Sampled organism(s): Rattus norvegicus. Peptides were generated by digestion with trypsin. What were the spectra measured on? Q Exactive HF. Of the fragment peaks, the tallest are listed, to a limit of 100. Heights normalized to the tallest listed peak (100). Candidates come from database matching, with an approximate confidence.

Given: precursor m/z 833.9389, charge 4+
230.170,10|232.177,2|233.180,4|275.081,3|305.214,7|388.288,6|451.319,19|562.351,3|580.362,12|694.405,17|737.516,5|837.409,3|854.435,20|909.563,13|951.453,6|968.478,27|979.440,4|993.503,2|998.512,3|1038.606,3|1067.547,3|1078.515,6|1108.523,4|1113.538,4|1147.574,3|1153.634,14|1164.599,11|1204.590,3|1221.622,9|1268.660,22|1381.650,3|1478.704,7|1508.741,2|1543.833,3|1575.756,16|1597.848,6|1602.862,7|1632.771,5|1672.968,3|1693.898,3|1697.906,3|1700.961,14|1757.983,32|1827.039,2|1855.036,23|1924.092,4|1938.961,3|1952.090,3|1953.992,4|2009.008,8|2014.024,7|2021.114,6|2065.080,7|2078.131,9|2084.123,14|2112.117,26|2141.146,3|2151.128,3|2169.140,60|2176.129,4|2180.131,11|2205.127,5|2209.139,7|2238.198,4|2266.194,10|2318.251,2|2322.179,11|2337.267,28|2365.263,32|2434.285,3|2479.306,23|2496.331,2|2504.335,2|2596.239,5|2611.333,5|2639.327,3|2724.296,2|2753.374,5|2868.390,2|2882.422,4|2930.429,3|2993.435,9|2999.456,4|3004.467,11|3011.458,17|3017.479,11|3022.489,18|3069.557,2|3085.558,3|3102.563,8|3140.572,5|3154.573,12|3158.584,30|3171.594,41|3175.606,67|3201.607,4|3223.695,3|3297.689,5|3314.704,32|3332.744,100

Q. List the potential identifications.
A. (tmtpro)-K(tmtpro)GDEDDK(tmtpro)GPPC(cam)GPVNC(cam)NEK(tmtpro)
Probability: 0.99

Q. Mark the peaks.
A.
precursor 3332.744
b12 2169.140
b8 1757.983
b14 2365.263
a14 2337.267
y5 968.478
b11 2112.117
b9 1855.036
b15 2479.306
b6 1268.660
y4 854.435
y1 451.319
y3 694.405
y11 1575.756
b7 1700.961
a11 2084.123
b5 1153.634
b3 909.563
y2 580.362
y7 1164.599
b13 2266.194
y8 1221.622
y10 1478.704
y13 2065.080
tag ion 305.214
y5-NH3 951.453
b1 737.516
y18 2596.239
y12 1632.771
a16 2611.333
b17 2753.374
a13 2238.198
b18 2882.422
a10 1924.092
b16 2639.327
y6 1067.547
y4-NH3 837.409
b4 1038.606
a7 1672.968
y9 1381.650
int(NC(cam)) 275.081
y2-H2O 562.351
y8-NH3 1204.590
a12 2141.146
b12-H2O 2151.128
b10 1952.090
y7-NH3 1147.574
a9 1827.039

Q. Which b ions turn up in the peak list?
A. b1, b3, b4, b5, b6, b7, b8, b9, b10, b11, b12, b13, b14, b15, b16, b17 and b18.